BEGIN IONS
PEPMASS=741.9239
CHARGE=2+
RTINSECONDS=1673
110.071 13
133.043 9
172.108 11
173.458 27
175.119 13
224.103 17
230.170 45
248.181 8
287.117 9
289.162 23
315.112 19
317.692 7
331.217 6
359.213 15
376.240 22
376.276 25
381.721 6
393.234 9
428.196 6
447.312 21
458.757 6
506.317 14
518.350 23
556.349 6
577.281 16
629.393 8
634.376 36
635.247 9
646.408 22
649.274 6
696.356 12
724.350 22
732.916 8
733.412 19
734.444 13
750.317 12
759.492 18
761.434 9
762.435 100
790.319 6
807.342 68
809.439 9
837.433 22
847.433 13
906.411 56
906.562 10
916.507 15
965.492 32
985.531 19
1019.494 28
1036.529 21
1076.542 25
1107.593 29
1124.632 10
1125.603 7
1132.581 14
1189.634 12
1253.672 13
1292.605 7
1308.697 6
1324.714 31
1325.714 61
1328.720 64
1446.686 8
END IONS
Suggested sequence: (tmt)-EW(diox)FLQAAK(tmt)
ID confidence: 0.90
Modifications: a TMT 6/10/11-plex tag on the N-terminus, dioxidation on W2 and a TMT 6/10/11-plex tag on K8
Monoisotopic mass: 1481.8284 Da
Mass error: +3.3 ppm
Explained intensity: 33%
Bonds covered: 7 of 7
From protein: Glucose-6-phosphate isomerase (GPI, P06744)
Protein's organism: Homo sapiens
Order not fixed by the main ion series: none
Peak annotations:
| m/z | ion |
|---|---|
| 230.170 | cleaved tag |
| 331.217 | a1+ |
| 359.213 | b1+ |
| 376.276 | y1+ |
| 447.312 | y2+ |
| 518.350 | y3+ |
| 577.281 | b2+ |
| 646.408 | y4+ |
| 696.356 | a3+ |
| 724.350 | b3+ |
| 732.916 | p-H2O++ |
| 733.412 | p-NH3++ |
| 759.492 | y5+ |
| 809.439 | a4+ |
| 837.433 | b4+ |
| 906.562 | y6+ |
| 965.492 | b5+ |
| 1019.494 | b6-NH3+ |
| 1036.529 | b6+ |
| 1107.593 | y7-NH3+ |
| 1124.632 | y7+ |

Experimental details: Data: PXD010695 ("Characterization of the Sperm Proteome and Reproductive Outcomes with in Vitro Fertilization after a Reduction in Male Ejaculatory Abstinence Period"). This one is from Homo sapiens. Conditions of this sample: material: sperm from semen; clinical group: normal. The sample was digested using trypsin. The measurements used Orbitrap Fusion as the mass spectrometer and HCD for fragmentation.